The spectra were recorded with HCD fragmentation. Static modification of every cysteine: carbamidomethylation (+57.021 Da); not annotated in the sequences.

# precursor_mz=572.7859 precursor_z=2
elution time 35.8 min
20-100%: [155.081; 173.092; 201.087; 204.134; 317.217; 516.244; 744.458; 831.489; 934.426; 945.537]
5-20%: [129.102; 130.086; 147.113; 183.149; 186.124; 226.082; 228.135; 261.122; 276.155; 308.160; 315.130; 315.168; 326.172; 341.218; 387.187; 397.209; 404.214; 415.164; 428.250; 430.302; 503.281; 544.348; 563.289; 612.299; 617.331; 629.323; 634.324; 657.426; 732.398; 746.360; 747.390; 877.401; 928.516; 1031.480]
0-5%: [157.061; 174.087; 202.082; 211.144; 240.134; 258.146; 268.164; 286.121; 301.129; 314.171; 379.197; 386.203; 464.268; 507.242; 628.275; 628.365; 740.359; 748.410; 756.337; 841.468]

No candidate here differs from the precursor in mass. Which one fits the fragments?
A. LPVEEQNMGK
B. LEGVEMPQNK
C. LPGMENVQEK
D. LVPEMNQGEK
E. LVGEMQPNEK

Answer: C
The matched b and y ions number 6 for A, 4 for B, 12 for C, 4 for D and 6 for E.

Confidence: near certain
Identified fragments: 129.10: y1-18, 130.09: y1-17, 147.11: y1, 183.15: a2, 211.14: b2, 258.15: y2-18, 268.16: b3, 276.16: y2, 286.12: PGM internal, 386.20: y3-18, 387.19: y3-17, 404.21: y3, 415.16: PGME internal, 503.28: y4, 507.24: y9-18(2+), 516.24: y9(2+), 617.33: y5, 628.28: PGMENV internal, 746.36: y6, 877.40: y7, 934.43: y8, 1031.48: y9